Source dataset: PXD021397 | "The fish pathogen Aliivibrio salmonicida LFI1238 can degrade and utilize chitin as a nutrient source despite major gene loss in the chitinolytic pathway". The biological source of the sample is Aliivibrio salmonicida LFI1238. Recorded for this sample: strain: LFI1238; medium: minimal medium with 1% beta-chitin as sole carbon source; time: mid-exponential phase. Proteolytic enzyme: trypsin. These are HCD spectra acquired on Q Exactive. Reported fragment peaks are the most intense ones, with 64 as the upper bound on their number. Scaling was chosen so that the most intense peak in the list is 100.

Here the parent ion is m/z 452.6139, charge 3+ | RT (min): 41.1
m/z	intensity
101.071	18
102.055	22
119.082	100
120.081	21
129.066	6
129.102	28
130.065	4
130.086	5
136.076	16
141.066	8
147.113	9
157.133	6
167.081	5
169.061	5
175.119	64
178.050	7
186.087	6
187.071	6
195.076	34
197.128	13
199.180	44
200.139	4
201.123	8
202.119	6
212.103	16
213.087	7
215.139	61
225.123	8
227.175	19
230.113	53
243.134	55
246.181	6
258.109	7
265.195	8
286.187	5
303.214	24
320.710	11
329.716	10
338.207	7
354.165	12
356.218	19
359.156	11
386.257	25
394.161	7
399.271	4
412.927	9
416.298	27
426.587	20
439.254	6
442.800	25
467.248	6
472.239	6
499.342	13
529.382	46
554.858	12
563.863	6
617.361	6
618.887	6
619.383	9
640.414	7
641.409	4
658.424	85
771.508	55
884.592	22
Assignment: TQELLIELLKR
ID confidence: 0.99
PTMs: none; Molecular formula: C61H110N16O18; Theoretical neutral mass: 1354.8184 Da; Precursor error: +1.1 ppm; Share of listed intensity explained: 70%; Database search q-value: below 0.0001; Taxon: Aliivibrio salmonicida; Precursor neutral mass: 1354.820 Da; Order not shown by the fragments: T1-Q2
Explained peaks:
ion	m/z
y1	175.119
y2	303.214
y3	416.298
y4	529.382
y4(2+)	265.195
y5	658.424
y5(2+)	329.716
y6	771.508
y6(2+)	386.257
y7	884.592
y7(2+)	442.800
y8(2+)	499.342
y9(2+)	563.863
b2	230.113
b3	359.156
b4	472.239
y2-NH3	286.187
y3-NH3	399.271
y3-NH3(2+)	200.139
y5-H2O	640.414
y5-H2O(2+)	320.710
y9-H2O(2+)	554.858
y10-H2O(2+)	618.887
y10-NH3(2+)	619.383
b2-H2O	212.103
b2-NH3	213.087
a2	202.119
internal LL-CO	199.180
internal EL-CO	215.139
internal EL-H2O	225.123
internal LL	227.175
internal EL	243.134
internal QE	258.109
internal ELL-H2O	338.207
internal ELL	356.218
immonium Q	101.071
immonium E	102.055